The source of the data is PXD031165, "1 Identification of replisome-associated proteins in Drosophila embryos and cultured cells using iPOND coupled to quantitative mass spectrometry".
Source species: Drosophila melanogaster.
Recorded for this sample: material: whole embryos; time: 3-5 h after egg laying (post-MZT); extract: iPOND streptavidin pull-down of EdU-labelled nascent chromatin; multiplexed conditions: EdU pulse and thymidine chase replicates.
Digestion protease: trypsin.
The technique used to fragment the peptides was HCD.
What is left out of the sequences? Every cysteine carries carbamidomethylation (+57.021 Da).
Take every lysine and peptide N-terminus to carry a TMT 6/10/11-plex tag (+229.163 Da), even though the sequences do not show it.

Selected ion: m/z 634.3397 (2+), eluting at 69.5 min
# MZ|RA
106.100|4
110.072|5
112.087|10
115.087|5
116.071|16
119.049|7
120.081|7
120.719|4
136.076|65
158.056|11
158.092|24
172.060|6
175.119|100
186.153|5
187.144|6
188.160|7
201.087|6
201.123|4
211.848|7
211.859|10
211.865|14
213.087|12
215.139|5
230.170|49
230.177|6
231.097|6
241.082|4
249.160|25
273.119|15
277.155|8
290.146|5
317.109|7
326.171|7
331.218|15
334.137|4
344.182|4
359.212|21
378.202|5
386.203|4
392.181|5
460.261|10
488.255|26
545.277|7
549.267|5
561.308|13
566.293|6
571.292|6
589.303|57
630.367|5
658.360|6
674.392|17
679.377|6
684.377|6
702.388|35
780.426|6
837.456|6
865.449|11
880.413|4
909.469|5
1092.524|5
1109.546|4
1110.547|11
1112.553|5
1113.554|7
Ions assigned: y1 +R at 175.119 | y2 +D at 290.146 | y4 +YL at 566.293 | y5 +L at 679.377 | y6 +T at 780.426 | y7 +E at 909.469 | b1 +E at 359.212 | b2 +E at 488.255 | b3 +T at 589.303 | b4 +L at 702.388 | b5 +Y at 865.449 | y1-NH3 at 158.092 | y2-NH3 at 273.119 | y3-NH3 at 386.203 | y4-NH3 at 549.267 | b3-H2O at 571.292 | b4-H2O at 684.377 | a1 at 331.218 | a2 at 460.261 | a3 at 561.308 | a4 at 674.392 | a5 at 837.456 | int. TL-CO at 187.144 | int. ET-H2O at 213.087 | int. TL at 215.139 | int. ET at 231.097 | int. LY-CO at 249.160 | int. LY at 277.155 | int. ETL-H2O at 326.171 | int. ETL at 344.182 | int. TLY at 378.202 | int. YLD at 392.181 | immonium R-NH3 at 112.087 | immonium Y at 136.076 | whole tag at 230.170
Leading candidate: EETLYLDR (secure, 99%)
Mods: only the fixed ones
Calculated monoisotopic mass: 1266.6659 Da
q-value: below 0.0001
Protein match: RNA polymerase II-associated factor 1 homolog (atms, Q9VN55)
Protein positions: 165-172
Protein's organism: Drosophila melanogaster
Measured neutral mass: 1266.665 Da